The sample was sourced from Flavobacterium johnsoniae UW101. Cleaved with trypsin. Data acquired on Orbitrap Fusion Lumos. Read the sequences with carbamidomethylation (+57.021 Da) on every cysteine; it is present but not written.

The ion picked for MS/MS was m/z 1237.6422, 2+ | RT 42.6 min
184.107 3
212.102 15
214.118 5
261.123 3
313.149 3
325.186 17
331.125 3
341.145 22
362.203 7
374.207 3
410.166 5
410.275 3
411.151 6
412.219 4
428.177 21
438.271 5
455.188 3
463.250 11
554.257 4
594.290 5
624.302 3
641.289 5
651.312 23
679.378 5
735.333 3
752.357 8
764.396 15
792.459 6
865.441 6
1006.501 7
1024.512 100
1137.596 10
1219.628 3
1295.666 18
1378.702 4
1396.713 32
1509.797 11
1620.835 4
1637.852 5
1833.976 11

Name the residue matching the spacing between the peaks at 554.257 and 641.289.
Here the gap is 87.032, a match for serine (S) with its residue mass of 87.032.

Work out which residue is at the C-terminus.
The residue is lysine (K).

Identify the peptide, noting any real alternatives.
1. VNPNESPVQITGTIPYLGMTGSAK (90%)

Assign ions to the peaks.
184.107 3 internal NP-CO
212.102 15 internal NP
214.118 5 b2
261.123 3 internal PY
313.149 3 unknown
325.186 17 internal PVQ
331.125 3 internal NES
341.145 22 internal PNE
362.203 7 y4
374.207 3 internal IPY
410.166 5 unknown
410.275 3 unknown
411.151 6 unknown
412.219 4 internal SPVQ
428.177 21 internal PNES
438.271 5 internal PVQI
455.188 3 internal NPNE
463.250 11 y5
554.257 4 b5
594.290 5 y6
624.302 3 internal PNESPV
641.289 5 b6
651.312 23 y7
679.378 5 unknown
735.333 3 unknown
752.357 8 unknown
764.396 15 y8
792.459 6 unknown
865.441 6 unknown
1006.501 7 y10-H2O
1024.512 100 y10
1137.596 10 y11
1219.628 3 unknown
1295.666 18 y13
1378.702 4 y14-H2O
1396.713 32 y14
1509.797 11 y15
1620.835 4 y16-NH3
1637.852 5 y16
1833.976 11 y18

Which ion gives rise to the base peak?
The identity of the m/z 1024.512 peak is y10: the last 10 residues (PYLGMTGSAK), charge 1+.

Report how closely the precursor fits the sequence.
Calculated m/z 1237.6334 implies an error of +7.1 ppm.